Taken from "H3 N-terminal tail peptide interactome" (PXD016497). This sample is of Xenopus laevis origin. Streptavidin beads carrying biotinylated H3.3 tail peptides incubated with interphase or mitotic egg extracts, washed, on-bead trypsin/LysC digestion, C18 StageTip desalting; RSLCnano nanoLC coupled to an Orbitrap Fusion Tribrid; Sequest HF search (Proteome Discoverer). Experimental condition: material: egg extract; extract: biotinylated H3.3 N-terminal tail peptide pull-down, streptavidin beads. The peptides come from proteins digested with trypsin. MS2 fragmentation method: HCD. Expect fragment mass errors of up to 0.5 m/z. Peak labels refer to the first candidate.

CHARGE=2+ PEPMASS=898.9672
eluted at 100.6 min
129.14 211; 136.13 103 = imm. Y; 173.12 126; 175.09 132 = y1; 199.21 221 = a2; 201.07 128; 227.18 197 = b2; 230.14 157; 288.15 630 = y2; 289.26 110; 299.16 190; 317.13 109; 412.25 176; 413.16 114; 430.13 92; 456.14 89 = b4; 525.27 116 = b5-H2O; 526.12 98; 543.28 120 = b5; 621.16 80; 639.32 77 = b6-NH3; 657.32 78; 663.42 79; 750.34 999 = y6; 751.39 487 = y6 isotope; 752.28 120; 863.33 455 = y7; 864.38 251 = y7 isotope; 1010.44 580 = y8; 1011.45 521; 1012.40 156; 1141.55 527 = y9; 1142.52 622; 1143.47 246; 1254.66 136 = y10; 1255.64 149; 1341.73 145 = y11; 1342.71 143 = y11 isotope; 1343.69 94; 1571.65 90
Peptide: LLNDSLMFLPSYDIR - 99%
PTMs: none
Calculated monoisotopic mass: 1795.9179 Da
Precursor error: +1.1 ppm
Bonds covered: 9 of 14
Protein match: Tubulin-specific chaperone C (tbcc.L, A0A1L8G690)
Observed mass: 1795.920 Da
Order taken from the database: N3-D4, P10-D13